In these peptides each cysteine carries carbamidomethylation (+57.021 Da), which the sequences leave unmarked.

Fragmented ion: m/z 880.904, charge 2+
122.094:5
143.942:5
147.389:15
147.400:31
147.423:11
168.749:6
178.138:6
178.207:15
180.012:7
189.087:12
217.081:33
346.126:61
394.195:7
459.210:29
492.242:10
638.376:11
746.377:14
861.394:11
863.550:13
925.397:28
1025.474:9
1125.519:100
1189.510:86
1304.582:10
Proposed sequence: SEELITYDNM(ox)SSSLR - 0.90
Modified residues: oxidation on M10; Formula: C72H117N19O30S; Calculated monoisotopic mass: 1759.7934 Da; Explained intensity: 68%; Protein match: Elongator complex protein 5 (LOC113503176, A0A7E5WKE4); Position in protein: 186-200; Order not shown by the fragments: S1-E2, T6-Y7, D8-R15
Fragment ions:
122.094:5 (?)
143.942:5 (?)
147.389:15 (?)
147.400:31 (?)
147.423:11 (?)
168.749:6 (?)
178.138:6 (?)
178.207:15 (?)
180.012:7 (?)
189.087:12 (a2)
217.081:33 (b2)
346.126:61 (b3)
394.195:7 (?)
459.210:29 (b4)
492.242:10 (?)
638.376:11 (?)
746.377:14 (y7-CH4SO)
861.394:11 (?)
863.550:13 (?)
925.397:28 (y8)
1025.474:9 (?)
1125.519:100 (y10-CH4SO)
1189.510:86 (y10)
1304.582:10 (?)

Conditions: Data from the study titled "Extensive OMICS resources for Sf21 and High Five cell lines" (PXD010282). The study's record names Spodoptera frugiperda and Trichoplusia ni. The sample: strain: High Five; material: cells; extract: tryptic peptides, high pH reversed-phase prefractionated; method: MaxQuant Andromeda peak list, HCD FTMS. enzyme=trypsin. Fragments with a clear isotope pattern were recalculated as singly charged ions.